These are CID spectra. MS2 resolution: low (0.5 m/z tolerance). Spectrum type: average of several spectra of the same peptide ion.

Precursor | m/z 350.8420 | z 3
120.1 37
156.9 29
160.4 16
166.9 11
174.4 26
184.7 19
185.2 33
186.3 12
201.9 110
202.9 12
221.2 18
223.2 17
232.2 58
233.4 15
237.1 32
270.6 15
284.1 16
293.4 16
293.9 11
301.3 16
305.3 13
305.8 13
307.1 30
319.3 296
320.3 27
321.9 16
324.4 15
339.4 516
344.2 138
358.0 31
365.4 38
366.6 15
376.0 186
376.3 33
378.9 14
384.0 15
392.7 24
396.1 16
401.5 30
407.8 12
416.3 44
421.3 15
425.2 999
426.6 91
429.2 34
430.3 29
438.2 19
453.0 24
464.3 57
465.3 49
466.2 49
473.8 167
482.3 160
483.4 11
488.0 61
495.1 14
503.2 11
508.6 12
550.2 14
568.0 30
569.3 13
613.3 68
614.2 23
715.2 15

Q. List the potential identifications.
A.
- SNVHFFSGR (secure)

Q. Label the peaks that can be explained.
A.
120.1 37 immonium F
156.9 29 ?
160.4 16 ?
166.9 11 ?
174.4 26 ?
184.7 19 ?
185.2 33 ?
186.3 12 ?
201.9 110 b2+
202.9 12 ?
221.2 18 ?
223.2 17 ?
232.2 58 y2+
233.4 15 ?
237.1 32 ?
270.6 15 ?
284.1 16 ?
293.4 16 ?
293.9 11 ?
301.3 16 ?
305.3 13 ?
305.8 13 ?
307.1 30 y5++
319.3 296 y3+
320.3 27 ?
321.9 16 ?
324.4 15 ?
339.4 516 ?
344.2 138 ?
358.0 31 ?
365.4 38 ?
366.6 15 ?
376.0 186 y6++
376.3 33 ?
378.9 14 ?
384.0 15 ?
392.7 24 ?
396.1 16 ?
401.5 30 ?
407.8 12 ?
416.3 44 ?
421.3 15 ?
425.2 999 y7++
426.6 91 ?
429.2 34 ?
430.3 29 ?
438.2 19 ?
453.0 24 ?
464.3 57 ?
465.3 49 ?
466.2 49 y4+
473.8 167 ?
482.3 160 y8++
483.4 11 ?
488.0 61 ?
495.1 14 ?
503.2 11 ?
508.6 12 ?
550.2 14 ?
568.0 30 ?
569.3 13 ?
613.3 68 y5+
614.2 23 y5+ iso1
715.2 15 ?

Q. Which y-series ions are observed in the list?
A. y2, y3, y4, y5, y6, y7 and y8.

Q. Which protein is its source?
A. Lipopolysaccharide glucosyltransferase WaaG (waaG, P25740), residues 253 to 261.

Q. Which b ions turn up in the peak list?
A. b2.

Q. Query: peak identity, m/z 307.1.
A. Ion y5++ is the peak at m/z 307.1: the last 5 residues (FFSGR), charge 2+.